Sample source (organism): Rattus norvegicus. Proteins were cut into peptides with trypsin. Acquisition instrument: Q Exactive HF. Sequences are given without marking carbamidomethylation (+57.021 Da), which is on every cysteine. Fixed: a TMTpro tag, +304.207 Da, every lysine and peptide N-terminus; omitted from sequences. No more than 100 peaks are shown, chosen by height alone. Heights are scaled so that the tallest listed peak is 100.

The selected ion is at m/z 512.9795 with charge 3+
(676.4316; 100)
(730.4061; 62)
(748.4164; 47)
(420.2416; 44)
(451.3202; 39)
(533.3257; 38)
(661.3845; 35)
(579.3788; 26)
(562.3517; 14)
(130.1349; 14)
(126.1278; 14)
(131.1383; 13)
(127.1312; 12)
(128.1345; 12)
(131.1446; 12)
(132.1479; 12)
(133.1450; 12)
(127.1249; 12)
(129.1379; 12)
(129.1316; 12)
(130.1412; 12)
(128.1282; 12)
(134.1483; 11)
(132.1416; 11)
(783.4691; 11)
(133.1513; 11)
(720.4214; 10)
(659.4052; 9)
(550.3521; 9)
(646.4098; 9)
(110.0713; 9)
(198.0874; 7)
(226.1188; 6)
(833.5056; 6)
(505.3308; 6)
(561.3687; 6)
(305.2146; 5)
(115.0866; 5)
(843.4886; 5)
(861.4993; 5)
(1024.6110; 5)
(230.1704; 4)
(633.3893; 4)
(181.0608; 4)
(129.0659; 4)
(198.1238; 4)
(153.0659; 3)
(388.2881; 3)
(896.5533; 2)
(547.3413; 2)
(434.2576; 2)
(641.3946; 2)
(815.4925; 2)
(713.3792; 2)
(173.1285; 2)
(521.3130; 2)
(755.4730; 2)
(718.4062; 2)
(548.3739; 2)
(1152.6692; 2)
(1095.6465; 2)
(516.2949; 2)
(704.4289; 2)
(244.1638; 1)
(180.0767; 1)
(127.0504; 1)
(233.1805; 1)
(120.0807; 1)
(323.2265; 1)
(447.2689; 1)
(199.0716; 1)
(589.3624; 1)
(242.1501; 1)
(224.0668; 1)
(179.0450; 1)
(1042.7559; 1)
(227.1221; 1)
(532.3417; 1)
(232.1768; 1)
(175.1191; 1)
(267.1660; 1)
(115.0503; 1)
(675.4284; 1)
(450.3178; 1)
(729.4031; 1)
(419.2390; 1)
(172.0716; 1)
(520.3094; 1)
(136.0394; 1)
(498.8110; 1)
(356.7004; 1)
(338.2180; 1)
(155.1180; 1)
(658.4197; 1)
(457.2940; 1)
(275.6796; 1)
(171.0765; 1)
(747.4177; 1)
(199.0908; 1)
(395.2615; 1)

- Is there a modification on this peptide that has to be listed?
  None.

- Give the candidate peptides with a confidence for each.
  1. DIQSLPQK (high, 99%)

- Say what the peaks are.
  reporter ion 126.1278; reporter ion 127.1249; reporter ion 127.1312; reporter ion 128.1282; reporter ion 128.1345; reporter ion 129.1316; reporter ion 129.1379; reporter ion 130.1349; reporter ion 130.1412; reporter ion 131.1383; reporter ion 131.1446; reporter ion 132.1416; reporter ion 132.1479; reporter ion 133.1450; reporter ion 133.1513; reporter ion 134.1483; internal PQ-28 198.1238; internal PQ 226.1188; internal PQ 13C 227.1221; internal IQ 242.1501; cleaved tag 305.2146; y4(2+) 395.2615; b1 420.2416; y1 451.3202; a2 505.3308; b2 533.3257; y2-18 561.3687; y2-17 562.3517; y2 579.3788; a3 633.3893; y3-18 658.4197; y3-17 659.4052; b3 661.3845; y3 676.4316; a4 720.4214; b4-18 730.4061; b4 748.4164; a5 833.5056; b5-18 843.4886; b5 861.4993

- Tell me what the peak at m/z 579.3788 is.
  m/z 579.3788 is labelled y2, which refers to the last 2 residues (QK), charge 1+.

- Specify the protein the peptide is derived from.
  EH-domain containing 4 (Ehd4, Q8R3Z7), residues 292 to 299.

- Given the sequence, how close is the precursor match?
  Calculated m/z: 512.9796; error: -0.1 ppm.

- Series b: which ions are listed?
  b1, b2, b3, b4 and b5.